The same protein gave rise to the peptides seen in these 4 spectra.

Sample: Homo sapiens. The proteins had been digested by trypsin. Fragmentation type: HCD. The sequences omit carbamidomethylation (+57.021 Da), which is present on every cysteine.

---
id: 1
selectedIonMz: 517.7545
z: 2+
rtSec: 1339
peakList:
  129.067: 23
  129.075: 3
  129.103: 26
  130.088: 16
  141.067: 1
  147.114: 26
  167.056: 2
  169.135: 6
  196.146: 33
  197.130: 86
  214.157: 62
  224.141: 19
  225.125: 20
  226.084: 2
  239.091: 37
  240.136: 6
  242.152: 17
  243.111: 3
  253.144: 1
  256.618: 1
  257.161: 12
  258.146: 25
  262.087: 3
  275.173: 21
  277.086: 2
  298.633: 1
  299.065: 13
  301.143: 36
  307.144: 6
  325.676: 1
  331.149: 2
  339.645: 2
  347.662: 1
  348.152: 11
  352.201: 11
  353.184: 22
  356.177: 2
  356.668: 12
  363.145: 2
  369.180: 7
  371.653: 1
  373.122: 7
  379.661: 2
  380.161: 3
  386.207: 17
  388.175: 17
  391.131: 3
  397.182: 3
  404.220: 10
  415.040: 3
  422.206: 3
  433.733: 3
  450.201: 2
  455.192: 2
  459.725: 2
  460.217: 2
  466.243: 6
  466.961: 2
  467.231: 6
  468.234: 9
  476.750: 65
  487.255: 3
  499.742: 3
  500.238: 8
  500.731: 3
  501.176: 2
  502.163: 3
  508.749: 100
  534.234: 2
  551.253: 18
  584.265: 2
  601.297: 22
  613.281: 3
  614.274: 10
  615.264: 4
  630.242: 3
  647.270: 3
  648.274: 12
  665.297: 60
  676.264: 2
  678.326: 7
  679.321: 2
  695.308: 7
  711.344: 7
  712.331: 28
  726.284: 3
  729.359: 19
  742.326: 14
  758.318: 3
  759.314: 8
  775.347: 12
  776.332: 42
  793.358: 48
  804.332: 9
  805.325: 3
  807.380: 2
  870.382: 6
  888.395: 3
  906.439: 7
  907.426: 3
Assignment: QIQNM(+15.99)EQK (0.99)
Ion assignments: y1 at 147.114, y2 at 275.173, y3 at 404.220, y4 at 551.253, y5 at 665.297, y6 at 793.358, y6^2+ at 397.182, y7 at 906.439, b2 at 242.152, b7 at 888.395, y1-H2O at 129.103, y1-NH3 at 130.088, y2-H2O at 257.161, y2-NH3 at 258.146, y3-H2O at 386.207, y4-CH4SO at 487.255, y5-CH4SO at 601.297, y5-NH3 at 648.274, y6-CH4SO at 729.359, y6-H2O at 775.347, y6-NH3 at 776.332, y6-H2O^2+ at 388.175, b2-H2O at 224.141, b2-NH3 at 225.125, b3-H2O at 352.201, b3-NH3 at 353.184, b4-H2O at 466.243, b4-NH3 at 467.231, b5-H2O at 613.281, b6-H2O at 742.326, b7-H2O at 870.382, a2 at 214.157, p-H2O^2+ at 508.749, internal QN at 243.111, internal NM(+15.99) at 262.087, internal M(+15.99)E at 277.086, internal NM(+15.99)E-H2O at 373.122, internal NM(+15.99)E at 391.131

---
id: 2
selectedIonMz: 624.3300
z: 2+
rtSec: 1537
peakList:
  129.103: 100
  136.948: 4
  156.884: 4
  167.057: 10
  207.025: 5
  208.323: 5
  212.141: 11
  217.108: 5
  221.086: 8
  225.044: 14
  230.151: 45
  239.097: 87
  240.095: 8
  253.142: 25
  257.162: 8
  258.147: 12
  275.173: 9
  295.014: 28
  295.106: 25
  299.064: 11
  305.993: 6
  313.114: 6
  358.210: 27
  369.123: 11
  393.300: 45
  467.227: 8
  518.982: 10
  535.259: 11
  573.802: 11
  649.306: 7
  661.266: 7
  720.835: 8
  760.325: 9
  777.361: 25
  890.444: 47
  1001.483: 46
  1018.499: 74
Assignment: TKQIQNMEQK (0.99)
Ion assignments: y2 at 275.173, y4 at 535.259, y5 at 649.306, y6 at 777.361, y7 at 890.444, y8 at 1018.499, y9^2+ at 573.802, b2 at 230.151, b3 at 358.210, y1-H2O at 129.103, y2-H2O at 257.162, y2-NH3 at 258.147, y6-NH3 at 760.325, y8-NH3 at 1001.483, b2-H2O at 212.141

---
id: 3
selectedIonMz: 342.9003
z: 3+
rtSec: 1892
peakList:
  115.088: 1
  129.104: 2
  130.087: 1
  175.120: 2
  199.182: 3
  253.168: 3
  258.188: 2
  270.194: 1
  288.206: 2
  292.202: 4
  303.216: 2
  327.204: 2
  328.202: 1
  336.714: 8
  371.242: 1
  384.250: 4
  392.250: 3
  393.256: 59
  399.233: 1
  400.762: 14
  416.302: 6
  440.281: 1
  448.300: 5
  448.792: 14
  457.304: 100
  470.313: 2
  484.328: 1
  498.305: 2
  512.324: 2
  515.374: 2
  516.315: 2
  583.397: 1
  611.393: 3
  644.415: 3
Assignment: ILREVLRK (0.99)
Ion assignments: y2 at 303.216, y3 at 416.302, y4 at 515.374, y4^2+ at 258.188, y5 at 644.415, y6^2+ at 400.762, y7^2+ at 457.304, b4 at 512.324, b5 at 611.393, y1-H2O at 129.104, y1-NH3 at 130.087, y6-NH3^2+ at 392.250, y7-H2O^2+ at 448.300, y7-NH3^2+ at 448.792, a2 at 199.182, a4 at 484.328, a5 at 583.397, internal LR at 270.194, internal LREV at 498.305

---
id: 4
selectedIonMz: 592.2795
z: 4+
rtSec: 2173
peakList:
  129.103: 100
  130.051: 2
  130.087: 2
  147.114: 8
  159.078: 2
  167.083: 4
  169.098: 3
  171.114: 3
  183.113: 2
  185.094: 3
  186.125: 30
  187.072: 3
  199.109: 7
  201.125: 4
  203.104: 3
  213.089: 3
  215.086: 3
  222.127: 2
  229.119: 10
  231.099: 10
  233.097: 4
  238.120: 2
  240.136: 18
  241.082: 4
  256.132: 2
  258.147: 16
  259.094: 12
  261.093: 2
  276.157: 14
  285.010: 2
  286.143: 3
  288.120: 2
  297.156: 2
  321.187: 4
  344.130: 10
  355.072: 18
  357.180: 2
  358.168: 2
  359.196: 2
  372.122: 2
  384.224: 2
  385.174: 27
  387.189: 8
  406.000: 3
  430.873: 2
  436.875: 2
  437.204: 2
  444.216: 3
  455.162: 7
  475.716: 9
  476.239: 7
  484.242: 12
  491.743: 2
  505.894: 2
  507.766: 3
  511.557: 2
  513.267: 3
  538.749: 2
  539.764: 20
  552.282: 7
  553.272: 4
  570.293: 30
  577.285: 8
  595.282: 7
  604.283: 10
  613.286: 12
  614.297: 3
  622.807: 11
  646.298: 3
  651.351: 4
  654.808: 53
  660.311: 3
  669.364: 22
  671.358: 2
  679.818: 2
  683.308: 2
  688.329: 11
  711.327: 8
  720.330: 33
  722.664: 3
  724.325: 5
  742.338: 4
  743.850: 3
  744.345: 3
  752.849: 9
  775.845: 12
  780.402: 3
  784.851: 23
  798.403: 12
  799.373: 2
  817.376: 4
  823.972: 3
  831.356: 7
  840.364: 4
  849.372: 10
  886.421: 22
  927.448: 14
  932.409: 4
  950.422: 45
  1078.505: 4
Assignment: GKPTGEVEEMTEKPEM(+15.99)TAEEK (0.99)
Ion assignments: y1 at 147.114, y2 at 276.157, y3^2+ at 203.104, y4 at 476.239, y5 at 577.285, y6 at 724.325, y8 at 950.422, y8^2+ at 475.716, y9^2+ at 539.764, y10^2+ at 604.283, y11^2+ at 654.808, y11^3+ at 436.875, y12^2+ at 720.330, y13^2+ at 784.851, y14^2+ at 849.372, b2 at 186.125, b4 at 384.224, b6 at 570.293, b7 at 669.364, b8 at 798.403, b9 at 927.448, y1-H2O at 129.103, y1-NH3 at 130.087, y2-H2O at 258.147, y3-H2O at 387.189, y8-CH4SO at 886.421, y8-H2O at 932.409, y9-CH4SO^2+ at 507.766, y10-H2O^2+ at 595.282, y11-CH4SO^2+ at 622.807, y11-NH3^2+ at 646.298, y12-CH4SO^2+ at 688.329, y12-H2O^2+ at 711.327, y13-CH4SO^2+ at 752.849, y13-H2O^2+ at 775.845, y14-CH4SO^2+ at 817.376, y14-H2O^2+ at 840.364, b2-NH3 at 169.098, b6-H2O at 552.282, b6-NH3 at 553.272, b7-H2O at 651.351, b8-H2O at 780.402, internal TG at 159.078, internal PT-CO at 171.114, internal GE at 187.072, internal PT at 199.109, internal EV-CO at 201.125, internal TE-H2O at 213.089, internal MT-H2O at 215.086, internal EV at 229.119, internal TE at 231.099, internal MT at 233.097, internal PTG-H2O at 238.120, internal EE-H2O at 241.082, internal PTG at 256.132, internal EE at 259.094, internal EM at 261.093, internal GEV at 286.143, internal TGE at 288.120, internal TEK at 359.196, internal PTGE at 385.174, internal EKPE at 484.242, internal PTGEVE at 613.286

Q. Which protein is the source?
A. Cilia- and flagella-associated protein 36 (CFAP36, Q96G28).

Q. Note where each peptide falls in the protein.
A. ILREVLRK (156-163), TKQIQNMEQK (292-301), QIQNMEQK (294-301), GKPTGEVEEMTEKPEMTAEEK (302-322).

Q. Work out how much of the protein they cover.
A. 39/342 residues (11%).